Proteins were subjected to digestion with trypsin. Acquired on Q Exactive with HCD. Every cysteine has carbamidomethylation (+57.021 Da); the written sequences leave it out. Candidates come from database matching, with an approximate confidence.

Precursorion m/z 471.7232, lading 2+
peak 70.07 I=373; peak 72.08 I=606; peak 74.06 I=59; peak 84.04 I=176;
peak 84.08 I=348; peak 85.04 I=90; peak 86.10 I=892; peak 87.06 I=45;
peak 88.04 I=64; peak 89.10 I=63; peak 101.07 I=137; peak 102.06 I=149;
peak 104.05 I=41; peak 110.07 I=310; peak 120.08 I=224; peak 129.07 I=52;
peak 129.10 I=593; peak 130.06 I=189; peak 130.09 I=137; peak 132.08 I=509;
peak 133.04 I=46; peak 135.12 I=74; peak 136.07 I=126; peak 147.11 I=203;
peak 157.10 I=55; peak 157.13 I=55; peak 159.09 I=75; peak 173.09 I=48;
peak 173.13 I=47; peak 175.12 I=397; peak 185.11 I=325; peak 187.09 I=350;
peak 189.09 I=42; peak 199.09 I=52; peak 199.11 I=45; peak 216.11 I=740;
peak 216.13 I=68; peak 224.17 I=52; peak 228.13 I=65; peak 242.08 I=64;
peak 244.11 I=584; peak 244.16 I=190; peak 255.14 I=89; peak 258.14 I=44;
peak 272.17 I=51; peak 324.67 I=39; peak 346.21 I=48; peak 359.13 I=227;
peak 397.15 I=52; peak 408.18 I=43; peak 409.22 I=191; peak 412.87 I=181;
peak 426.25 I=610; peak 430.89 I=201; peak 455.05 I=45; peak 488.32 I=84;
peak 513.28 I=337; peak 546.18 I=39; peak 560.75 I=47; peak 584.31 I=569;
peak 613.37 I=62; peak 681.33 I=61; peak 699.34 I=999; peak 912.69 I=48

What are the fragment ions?
699.34: y7 | 216.11: a2 | 426.25: y4 | 244.11: b2 | 584.31: y6 | 175.12: y1 | 70.07: Imm-P | 513.28: y5 | 359.13: b3 | 409.22: y4-NH3 | 255.14: y2-NH3 | 159.09: Imm-W | 88.04: Imm-D | 681.33: y7-H2O | 272.17: y2

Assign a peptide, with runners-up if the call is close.
#1 GWDASPGPR - high, 99%